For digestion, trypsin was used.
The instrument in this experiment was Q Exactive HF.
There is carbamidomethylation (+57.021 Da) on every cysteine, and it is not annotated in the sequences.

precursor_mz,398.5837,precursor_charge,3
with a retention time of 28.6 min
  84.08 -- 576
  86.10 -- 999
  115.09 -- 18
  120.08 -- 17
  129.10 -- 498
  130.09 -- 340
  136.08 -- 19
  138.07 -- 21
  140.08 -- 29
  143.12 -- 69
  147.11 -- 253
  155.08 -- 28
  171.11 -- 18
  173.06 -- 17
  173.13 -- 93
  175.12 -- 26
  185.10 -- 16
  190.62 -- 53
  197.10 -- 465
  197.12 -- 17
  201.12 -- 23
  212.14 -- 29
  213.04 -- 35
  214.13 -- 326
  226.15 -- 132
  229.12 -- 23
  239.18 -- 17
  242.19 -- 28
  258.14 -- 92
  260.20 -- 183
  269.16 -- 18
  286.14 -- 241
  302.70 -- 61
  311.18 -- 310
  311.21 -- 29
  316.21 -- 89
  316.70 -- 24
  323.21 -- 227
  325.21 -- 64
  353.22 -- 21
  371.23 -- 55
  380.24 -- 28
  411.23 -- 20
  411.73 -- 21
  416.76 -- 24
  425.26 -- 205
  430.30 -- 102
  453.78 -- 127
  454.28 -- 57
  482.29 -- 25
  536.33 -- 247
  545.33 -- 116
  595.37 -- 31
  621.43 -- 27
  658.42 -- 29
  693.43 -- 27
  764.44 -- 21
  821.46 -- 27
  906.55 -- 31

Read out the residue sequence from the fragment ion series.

Precursor m/z 398.5837, charge 3+, neutral mass 1192.729 Da.

y series, C-terminal residue first, counted from water plus a proton (19.018):
y1 147.11: +128.09 = K
y2 260.20: +113.09 = L/I
y4 430.30: +170.10 = a gap that may be A + V, or G + L/I (this step gives no order)
y5 545.33: +115.03 = D
y6 658.42: +113.09 = L/I
Beyond the last y ion, up to the whole peptide (MH+): 535.32 = a gap that this step does not resolve

b series | from N-terminus | start H+ (1.007):
b2 214.13: +213.12 = a gap that may be G + R, or N + V (this step gives no order)
b3 311.18: +97.05 = P
b5 536.33: +225.15 = a gap that may be K + P (this step gives no order)
b7 764.44: +228.11 = a gap that may be D + L/I, or E + V, or M + P (this step gives no order)
b8 821.46: +57.02 = G
Spacing between the final b ion and MH+ minus water: 354.27 = a gap that this step does not resolve

Joining the ladders at b 821.46 and y 260.20: 113.08 = L/I

The steps fix [213.12]P[225.15]LDGLLK, where a mass stands for residues that they leave open. L is written for L/I.

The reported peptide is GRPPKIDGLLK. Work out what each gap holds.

The gap of 213.12 is GR, calculated 213.123.
The gap of 225.15 is PK, calculated 225.148.
Total: 1192.729 Da calculated, 1192.729 Da from the precursor.

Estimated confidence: very strong, 99%
Fragment assignments: {"imm. K-NH3": 84.08, "imm. L/I": 86.10, "y1-H2O": 129.10, "y1-NH3": 130.09, "internal-GL-CO": 143.12, "y1": 147.11, "internal-GL": 171.11, "internal-DG": 173.06, "b2-NH3": 197.10, "internal-ID-CO": 201.12, "b2": 214.13, "internal-PK": 226.15, "internal-ID": 229.12, "y2-H2O": 242.19, "y2": 260.20, "internal-IDG": 286.14, "b3": 311.18, "b6-H2O^2": 316.21, "internal-PPK": 323.21, "b6^2": 325.21, "b8^2": 411.23, "b8^2 iso1": 411.73, "y4": 430.30, "b5": 536.33, "y5": 545.33, "y6": 658.42, "b7": 764.44, "b8": 821.46}